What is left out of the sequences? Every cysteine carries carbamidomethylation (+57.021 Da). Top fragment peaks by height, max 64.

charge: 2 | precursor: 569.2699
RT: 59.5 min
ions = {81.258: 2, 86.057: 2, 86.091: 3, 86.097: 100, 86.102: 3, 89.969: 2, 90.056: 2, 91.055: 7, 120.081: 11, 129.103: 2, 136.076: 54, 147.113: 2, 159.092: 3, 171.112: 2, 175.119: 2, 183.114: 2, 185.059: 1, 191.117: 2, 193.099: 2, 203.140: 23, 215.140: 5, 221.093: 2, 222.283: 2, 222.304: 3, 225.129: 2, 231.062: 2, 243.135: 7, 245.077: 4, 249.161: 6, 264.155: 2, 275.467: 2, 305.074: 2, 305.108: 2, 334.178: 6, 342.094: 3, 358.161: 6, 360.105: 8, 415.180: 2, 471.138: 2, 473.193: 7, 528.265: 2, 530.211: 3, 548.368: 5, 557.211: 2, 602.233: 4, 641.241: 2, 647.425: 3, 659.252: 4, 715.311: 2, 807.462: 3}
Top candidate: LEDDELGYLA [very strong, 99%]
Modified residues: none; Protein's organism: Sordaria macrospora; Measured neutral mass: 1136.525 Da; Stretches of unproven order: L1-E2, G7-Y8
Matched peaks:
86.10 imm(L/I)
90.06 y1
136.08 imm(Y)
171.11 int. LG
193.10 int. GY-CO
203.14 y2
215.14 a2
221.09 int. GY
231.06 int. DD
243.14 b2
245.08 int. ED
334.18 int. LGY
342.09 int. EDD-H2O
358.16 b3
360.11 int. EDD
473.19 b4
602.23 b5
715.31 b6

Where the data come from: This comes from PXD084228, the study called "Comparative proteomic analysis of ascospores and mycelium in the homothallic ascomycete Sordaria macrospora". Sample organism: Sordaria macrospora. Conditions of this sample: genotype: wild type; medium: SWG medium. Proteins were cut into peptides with trypsin. The fragmentation method was HCD, and the measurements were made on Q Exactive HF.